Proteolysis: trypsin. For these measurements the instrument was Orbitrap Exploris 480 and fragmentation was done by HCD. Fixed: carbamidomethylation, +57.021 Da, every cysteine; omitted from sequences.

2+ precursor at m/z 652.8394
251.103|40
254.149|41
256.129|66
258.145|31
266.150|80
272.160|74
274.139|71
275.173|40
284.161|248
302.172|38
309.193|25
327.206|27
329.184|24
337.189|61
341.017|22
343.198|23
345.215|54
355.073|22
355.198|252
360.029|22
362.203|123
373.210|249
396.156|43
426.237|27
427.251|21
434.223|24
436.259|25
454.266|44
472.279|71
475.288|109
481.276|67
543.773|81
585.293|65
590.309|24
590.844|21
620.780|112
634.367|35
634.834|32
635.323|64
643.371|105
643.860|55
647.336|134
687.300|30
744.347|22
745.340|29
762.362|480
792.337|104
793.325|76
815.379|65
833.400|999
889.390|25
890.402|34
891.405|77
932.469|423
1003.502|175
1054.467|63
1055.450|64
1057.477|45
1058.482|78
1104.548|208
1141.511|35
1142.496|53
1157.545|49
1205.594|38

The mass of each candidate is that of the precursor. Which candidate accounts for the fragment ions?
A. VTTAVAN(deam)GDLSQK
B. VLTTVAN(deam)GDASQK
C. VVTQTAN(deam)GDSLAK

A = VTTAVAN(deam)GDLSQK. The b and y ion matches total 14 for A, 3 for B and 2 for C.

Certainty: 0.99
Matched peaks: internal TAV-H2O at 254.149; internal TTA-H2O at 256.129; y2-NH3 at 258.145; internal TAV at 272.160; internal TTA at 274.139; y2 at 275.173; b3-H2O at 284.161; b3 at 302.172; internal LSQ at 329.184; internal TAVA at 343.198; a4 at 345.215; b4-H2O at 355.198; y3 at 362.203; b4 at 373.210; b5-H2O at 454.266; b5 at 472.279; y4 at 475.288; y11-H2O^2 at 543.773; y5 at 590.309; y6 at 647.336; y7-H2O at 744.347; y7-NH3 at 745.340; y7 at 762.362; y8-H2O at 815.379; y8 at 833.400; y9 at 932.469; y10 at 1003.502; y11 at 1104.548; y12 at 1205.594